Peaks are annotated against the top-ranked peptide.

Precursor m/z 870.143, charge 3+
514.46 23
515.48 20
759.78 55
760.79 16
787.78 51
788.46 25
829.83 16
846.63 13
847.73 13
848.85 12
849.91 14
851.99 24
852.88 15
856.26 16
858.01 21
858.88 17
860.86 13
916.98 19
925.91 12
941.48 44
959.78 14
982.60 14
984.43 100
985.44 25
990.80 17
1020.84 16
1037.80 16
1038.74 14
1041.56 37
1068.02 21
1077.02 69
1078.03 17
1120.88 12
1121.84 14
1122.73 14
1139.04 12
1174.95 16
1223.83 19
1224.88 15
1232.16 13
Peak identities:
- 941.48: y17++
- 990.80: y18++
- 1041.56: y19++
- 1077.02: y20++
- 846.63: y24+++
- 925.91: b18++
Call: AGQSLATVFPHLVISQSLPDMVAVK (confidence 0.90)
PTMs: none
Monoisotopic mass: 2607.4094 Da
Measured neutral mass: 2607.407 Da

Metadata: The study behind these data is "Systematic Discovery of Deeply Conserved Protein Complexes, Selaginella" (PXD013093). Sampled organism(s): Selaginella moellendorffii. Co-fractionation mass spectrometry of a native protein extract from the spike moss Selaginella moellendorffii to discover conserved protein complexes. One extract from green tissue was separated by size exclusion chromatography and by a triple-column ion exchange series, and each fraction was analysed by LC-MS/MS. Sample details: run type: fraction series; material: green tissue; extract: native protein extract, size exclusion chromatography; fraction: SEC fraction 23. Protease: trypsin. Data acquired on Orbitrap Fusion Lumos. Fragment tolerance: 0.5 m/z.